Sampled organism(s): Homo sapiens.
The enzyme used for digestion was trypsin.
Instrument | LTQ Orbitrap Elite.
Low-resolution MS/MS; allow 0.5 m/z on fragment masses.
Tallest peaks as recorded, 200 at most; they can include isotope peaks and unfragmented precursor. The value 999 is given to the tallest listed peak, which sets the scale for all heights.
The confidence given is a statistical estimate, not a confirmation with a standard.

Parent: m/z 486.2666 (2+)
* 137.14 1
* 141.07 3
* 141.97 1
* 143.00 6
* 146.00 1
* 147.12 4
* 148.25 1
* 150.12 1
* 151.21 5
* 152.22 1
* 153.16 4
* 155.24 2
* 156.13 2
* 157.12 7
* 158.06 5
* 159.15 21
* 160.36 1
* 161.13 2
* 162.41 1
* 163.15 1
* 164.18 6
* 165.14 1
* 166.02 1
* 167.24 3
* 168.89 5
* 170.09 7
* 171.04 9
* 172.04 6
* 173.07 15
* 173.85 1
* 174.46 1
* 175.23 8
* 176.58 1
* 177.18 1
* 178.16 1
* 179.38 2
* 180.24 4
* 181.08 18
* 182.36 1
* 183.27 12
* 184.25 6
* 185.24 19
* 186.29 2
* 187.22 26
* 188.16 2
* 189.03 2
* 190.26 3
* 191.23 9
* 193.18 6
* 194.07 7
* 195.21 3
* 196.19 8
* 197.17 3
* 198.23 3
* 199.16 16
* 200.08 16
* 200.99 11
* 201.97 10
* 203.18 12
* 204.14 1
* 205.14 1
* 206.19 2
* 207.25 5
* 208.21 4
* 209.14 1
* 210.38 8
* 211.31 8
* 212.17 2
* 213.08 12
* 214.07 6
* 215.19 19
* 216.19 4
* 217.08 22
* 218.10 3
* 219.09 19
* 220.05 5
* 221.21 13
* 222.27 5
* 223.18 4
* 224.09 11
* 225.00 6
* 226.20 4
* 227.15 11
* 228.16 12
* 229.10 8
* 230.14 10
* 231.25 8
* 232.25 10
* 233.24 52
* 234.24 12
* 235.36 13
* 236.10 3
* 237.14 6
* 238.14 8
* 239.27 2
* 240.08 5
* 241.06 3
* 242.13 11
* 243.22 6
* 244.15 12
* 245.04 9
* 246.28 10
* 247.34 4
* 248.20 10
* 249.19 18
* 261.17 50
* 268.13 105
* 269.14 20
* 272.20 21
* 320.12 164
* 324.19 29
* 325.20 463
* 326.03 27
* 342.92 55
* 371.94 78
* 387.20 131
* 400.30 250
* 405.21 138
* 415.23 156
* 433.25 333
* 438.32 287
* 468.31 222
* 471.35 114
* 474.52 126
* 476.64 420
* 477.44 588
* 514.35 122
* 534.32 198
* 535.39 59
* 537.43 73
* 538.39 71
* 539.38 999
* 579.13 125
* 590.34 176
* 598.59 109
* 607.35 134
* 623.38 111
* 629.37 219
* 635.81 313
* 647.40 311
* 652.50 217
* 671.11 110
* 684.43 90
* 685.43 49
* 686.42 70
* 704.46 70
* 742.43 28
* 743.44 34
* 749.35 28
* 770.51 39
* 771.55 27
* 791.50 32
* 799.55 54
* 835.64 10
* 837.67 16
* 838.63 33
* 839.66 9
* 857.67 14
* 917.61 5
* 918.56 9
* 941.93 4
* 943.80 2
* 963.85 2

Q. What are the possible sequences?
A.
- GDFITIGSR[+6.0201] (confident)

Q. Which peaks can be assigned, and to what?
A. 539.38 y5+, 477.44 precursor-H2O++, 325.20 y3+, 433.25 b4+, 647.40 b6+, 438.32 y4+, 400.30 y7++, 629.37 b6-H2O+, 652.50 y6+, 534.32 b5+, 320.12 b3+, 415.23 b4-H2O+, 405.21 a4+, 268.13 y2+, 686.42 b7-H2O+, 704.46 b7+, 535.39 b5+ M+1, 799.55 y7+, 261.17 y5-H2O++, 791.50 b8+

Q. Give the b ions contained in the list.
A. b3, b4, b5, b6, b7 and b8.

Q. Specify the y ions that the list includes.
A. y2, y3, y4, y5, y6 and y7.

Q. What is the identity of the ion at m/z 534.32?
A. You are looking at b5+ at m/z 534.32, which corresponds to the first 5 residues (GDFIT), charge 1+.

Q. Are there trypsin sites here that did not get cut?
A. No missed sites.